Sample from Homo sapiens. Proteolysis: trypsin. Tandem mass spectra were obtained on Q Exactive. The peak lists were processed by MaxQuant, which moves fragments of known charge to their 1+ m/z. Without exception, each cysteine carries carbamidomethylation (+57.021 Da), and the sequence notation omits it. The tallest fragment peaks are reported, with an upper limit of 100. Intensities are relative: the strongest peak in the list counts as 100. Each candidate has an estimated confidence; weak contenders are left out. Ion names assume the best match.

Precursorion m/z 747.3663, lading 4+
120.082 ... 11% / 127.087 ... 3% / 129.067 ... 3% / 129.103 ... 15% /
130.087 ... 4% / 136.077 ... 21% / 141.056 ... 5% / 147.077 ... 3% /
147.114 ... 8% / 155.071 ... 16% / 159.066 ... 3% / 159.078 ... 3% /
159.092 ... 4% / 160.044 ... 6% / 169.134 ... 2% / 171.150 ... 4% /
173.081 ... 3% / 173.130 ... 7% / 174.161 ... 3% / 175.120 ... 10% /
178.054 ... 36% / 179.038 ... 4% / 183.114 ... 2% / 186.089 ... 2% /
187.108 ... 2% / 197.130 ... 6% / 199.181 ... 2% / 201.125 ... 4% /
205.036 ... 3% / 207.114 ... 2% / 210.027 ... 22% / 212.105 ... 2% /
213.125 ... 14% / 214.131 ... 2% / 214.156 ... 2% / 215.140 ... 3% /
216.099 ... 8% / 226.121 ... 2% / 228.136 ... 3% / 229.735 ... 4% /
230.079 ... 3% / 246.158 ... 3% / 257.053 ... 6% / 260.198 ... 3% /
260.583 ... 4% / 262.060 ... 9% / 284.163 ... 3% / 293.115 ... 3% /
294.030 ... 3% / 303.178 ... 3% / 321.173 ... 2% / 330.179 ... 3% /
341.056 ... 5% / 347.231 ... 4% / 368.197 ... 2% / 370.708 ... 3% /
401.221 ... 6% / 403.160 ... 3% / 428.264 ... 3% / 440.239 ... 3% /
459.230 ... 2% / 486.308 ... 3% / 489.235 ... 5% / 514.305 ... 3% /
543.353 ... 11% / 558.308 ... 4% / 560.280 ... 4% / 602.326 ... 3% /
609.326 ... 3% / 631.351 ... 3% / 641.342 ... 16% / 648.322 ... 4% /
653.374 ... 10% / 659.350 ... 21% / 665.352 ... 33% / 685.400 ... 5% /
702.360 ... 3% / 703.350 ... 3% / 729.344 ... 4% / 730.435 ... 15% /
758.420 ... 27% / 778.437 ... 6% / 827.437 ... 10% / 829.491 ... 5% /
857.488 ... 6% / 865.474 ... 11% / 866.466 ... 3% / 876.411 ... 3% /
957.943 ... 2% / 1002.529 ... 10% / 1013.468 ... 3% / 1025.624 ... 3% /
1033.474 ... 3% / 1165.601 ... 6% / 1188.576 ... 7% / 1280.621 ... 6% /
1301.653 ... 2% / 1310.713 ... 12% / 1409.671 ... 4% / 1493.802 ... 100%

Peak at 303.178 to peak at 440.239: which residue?
They sit 137.061 apart, and that matches histidine (H) (residue mass 137.059).

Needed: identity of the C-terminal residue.
The residue is arginine (R).

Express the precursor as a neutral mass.
Neutral mass: 2985.436 Da; formula: (m/z − 1.00728) × 4.

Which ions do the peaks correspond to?
y1+ +R = 175.120; y2+ +Q = 303.178; y3+ +H = 440.239; y5+ +PQ = 665.352; y6+ +L = 778.437; y7+ +S = 865.474; y8+ +H = 1002.529; y9+ +Y = 1165.601; y10+ +D = 1280.621; y11+ +E = 1409.671; y14++ +DNL = 876.411; y15++ +Y = 957.943; b4+ = 459.230; b5+ +V = 558.308; b6+ +T = 659.350; b6++ = 330.179; b7+ +V = 758.420; b8+ +V = 857.488; y5-NH3+ = 648.322; y16-NH3++ = 1013.468; b6-H2O+ = 641.342; b6-H2O++ = 321.173; b7-H2O++ = 370.708; b11-H2O++ = 609.326; a6+ = 631.351; a8+ = 829.491; imm Y = 136.077

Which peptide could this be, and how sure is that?
RQSSVTVVSQYDNLEDYHSLPQHQR
Confidence: near certain, 99%

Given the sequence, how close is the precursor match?
Theory gives m/z 747.3655; the error is then +1.1 ppm.